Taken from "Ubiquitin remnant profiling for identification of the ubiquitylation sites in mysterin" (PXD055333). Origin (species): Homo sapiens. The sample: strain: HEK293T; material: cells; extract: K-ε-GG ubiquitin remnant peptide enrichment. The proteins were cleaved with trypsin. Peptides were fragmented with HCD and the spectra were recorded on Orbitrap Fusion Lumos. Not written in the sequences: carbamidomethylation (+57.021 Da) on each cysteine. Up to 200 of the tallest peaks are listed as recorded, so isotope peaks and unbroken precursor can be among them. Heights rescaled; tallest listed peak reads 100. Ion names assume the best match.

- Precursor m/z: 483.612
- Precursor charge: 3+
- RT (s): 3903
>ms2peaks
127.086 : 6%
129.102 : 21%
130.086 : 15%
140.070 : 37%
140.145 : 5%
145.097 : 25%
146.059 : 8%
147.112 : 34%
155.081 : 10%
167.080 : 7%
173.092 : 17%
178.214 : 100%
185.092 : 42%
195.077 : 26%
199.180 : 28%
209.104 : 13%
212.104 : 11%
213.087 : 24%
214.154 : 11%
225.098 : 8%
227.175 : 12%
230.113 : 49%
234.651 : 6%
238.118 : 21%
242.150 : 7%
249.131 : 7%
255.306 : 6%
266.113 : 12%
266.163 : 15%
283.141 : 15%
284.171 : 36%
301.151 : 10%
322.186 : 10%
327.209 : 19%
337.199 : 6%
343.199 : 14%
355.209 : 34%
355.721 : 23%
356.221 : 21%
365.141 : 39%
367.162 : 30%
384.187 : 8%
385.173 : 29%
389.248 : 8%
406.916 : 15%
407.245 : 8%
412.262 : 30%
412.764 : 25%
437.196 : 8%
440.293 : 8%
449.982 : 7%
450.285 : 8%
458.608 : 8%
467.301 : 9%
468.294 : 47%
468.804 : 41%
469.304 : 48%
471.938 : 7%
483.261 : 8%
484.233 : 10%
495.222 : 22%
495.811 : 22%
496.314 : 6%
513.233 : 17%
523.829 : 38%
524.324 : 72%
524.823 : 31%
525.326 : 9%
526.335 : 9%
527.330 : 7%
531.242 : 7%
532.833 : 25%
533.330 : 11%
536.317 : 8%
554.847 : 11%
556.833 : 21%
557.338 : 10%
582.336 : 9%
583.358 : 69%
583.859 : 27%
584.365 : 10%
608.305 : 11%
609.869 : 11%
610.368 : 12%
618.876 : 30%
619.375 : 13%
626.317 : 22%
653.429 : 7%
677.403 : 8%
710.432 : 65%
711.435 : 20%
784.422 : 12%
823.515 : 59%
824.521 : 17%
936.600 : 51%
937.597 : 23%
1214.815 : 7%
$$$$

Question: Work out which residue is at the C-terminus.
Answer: Lysine (K)

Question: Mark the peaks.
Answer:
  524.324 y8-NH3++
  583.358 y9++
  710.432 y5
  823.515 y6
  936.600 y7
  230.113 int. TQ
  469.304 y7++ isotope
  468.294 y4
  185.092 a2
  468.804 y7++
  284.171 y2
  355.209 y3
  147.112 y1
  524.823 y8-NH3++ isotope
  367.162 b4-H2O
  618.876 y10++
  412.262 y6++
  385.173 b4
  199.180 int. LL-CO
  583.859 y9++ isotope
  195.077 b2-H2O
  145.097 int. TA-CO
  412.764 y6++ isotope
  532.833 y8++
  213.087 b2
  937.597 y7 isotope
  355.721 y5++
  626.317 b6
  495.222 b5-H2O
  356.221 y5++ isotope
  129.102 y1-H2O
  711.435 y5 isotope
  513.233 b5
  824.521 y6 isotope
  173.092 int. TA
  266.163 y2-H2O
  130.086 y1-NH3
  283.141 int. ATQ-H2O
  343.199 int. TQL
  209.104 int. AH
  619.375 y10++ isotope
  266.113 b3-H2O
  610.368 y10-NH3++
  227.175 int. LL
  212.104 int. TQ-H2O
  609.869 y10-H2O++
  533.330 y8++ isotope
  608.305 b6-H2O
  214.154 int. QL-CO
  301.151 int. ATQ
  155.081 int. TA-H2O
  322.186 int. LAH
  584.365 y9++ 2nd isotope
  525.326 y8-NH3++ 2nd isotope
  450.285 y4-H2O
  242.150 int. QL
  234.651 y4++
  337.199 y3-H2O

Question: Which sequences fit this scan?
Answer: [Gln->pyro-Glu]-QTATQLLK[GG]LAHK
Confidence: 99%
Close rivals: n/a